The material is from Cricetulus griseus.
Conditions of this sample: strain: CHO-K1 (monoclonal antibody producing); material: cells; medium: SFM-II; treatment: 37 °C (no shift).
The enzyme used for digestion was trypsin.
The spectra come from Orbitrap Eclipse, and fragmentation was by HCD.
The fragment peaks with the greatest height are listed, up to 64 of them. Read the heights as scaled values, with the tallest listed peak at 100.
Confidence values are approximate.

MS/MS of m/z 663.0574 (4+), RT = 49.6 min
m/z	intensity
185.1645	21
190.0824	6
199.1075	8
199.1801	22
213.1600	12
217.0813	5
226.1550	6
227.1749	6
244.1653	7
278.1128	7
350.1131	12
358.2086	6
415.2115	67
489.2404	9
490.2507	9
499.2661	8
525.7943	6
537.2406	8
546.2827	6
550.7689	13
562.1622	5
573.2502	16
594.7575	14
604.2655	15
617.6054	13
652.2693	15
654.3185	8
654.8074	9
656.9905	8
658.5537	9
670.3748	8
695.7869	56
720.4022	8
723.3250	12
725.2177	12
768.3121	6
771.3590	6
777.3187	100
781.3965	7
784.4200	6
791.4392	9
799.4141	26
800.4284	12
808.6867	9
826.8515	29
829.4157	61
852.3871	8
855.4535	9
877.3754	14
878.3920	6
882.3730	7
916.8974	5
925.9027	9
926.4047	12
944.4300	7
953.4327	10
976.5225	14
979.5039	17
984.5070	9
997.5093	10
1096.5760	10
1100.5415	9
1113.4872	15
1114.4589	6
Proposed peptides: {"LLKEGEEPTVYSDDEDPKDENAR": "99%"}
Molecular formula: C111H173N29O46
Error: -3.2 ppm
Bond coverage: 14 of 22
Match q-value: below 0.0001
Organism: Cricetulus griseus
Observed mass: 2648.200 Da
Peak identities:
489.2404 y4+
604.2655 y5+
829.4157 y7+
415.2115 y7++
944.4300 y8+
537.2406 y9++
594.7575 y10++
652.2693 y11++
695.7869 y12++
777.3187 y13++
826.8515 y14++
877.3754 y15++
925.9027 y16++
617.6054 y16+++
227.1749 b2+
670.3748 b6+
799.4141 b7+
997.5093 b9+
499.2661 b9++
1096.5760 b10+
768.3121 y13-H2O++
916.8974 y16-H2O++
781.3965 b7-H2O+
979.5039 b9-H2O+
490.2507 b9-H2O++
199.1801 a2+
658.5537 parent-H2O++++
199.1075 internal PT
226.1550 internal PK
926.4047 y16++ isotope